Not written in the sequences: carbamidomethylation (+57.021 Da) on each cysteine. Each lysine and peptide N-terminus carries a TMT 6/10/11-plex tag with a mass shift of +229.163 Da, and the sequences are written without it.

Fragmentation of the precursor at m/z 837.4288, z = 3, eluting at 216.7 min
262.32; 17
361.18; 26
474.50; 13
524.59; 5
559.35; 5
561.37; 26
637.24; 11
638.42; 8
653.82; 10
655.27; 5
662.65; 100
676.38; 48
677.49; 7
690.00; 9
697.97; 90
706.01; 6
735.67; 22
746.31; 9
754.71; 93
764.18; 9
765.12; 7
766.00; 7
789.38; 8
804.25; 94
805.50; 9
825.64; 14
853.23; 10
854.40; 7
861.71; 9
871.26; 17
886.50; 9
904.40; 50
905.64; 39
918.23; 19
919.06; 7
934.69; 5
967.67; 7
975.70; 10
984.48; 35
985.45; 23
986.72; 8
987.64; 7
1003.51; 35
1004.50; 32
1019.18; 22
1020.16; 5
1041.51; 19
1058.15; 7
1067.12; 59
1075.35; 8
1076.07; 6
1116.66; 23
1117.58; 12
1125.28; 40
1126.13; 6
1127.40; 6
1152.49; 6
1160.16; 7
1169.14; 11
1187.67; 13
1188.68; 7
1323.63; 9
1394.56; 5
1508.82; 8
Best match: T[+79.9663]PESFLGPNAALVDLDSLVSR, 0.95
Monoisotopic mass: 2509.2668 Da; Matched intensity: 73%; Bonds covered: 14 of 20; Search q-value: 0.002; Protein match: Epsin-1 (Epn1, Q80VP1); Protein's organism: Mus musculus
What each peak is: y2 262.32; y3 361.18; y4 474.50; y5 561.37; y6 676.38; y7 789.38; y8 904.40; y9 1003.51; y10 1116.66; y11 1187.67; y14^2 735.67; y15^2 764.18; b3 637.24; b5 871.26; b6 984.48; b7 1041.51; b10 1323.63; b10^2 662.65; b11 1394.56; b11^2 697.97; b12^2 754.71; b13^2 804.25; b14^2 861.71; b15^2 918.23; b16^2 975.70; b17^2 1019.18; b19^2 1125.28; b6-H3PO4 or y8-H2O 886.50; y6 iso1 677.49; b6 iso1 985.45; y10 iso1 1117.58; y11 iso1 1188.68

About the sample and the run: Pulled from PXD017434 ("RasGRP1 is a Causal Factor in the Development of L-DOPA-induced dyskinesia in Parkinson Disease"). Taxon: Mus musculus. Recorded for this sample: material: striatum; treatment: L-DOPA; extract: phosphopeptide enrichment (Fe-NTA). Enzyme: trypsin. Fragmentation was carried out by CID, with Orbitrap Fusion as the instrument. The fragment scans are low resolution (about ±0.5 m/z).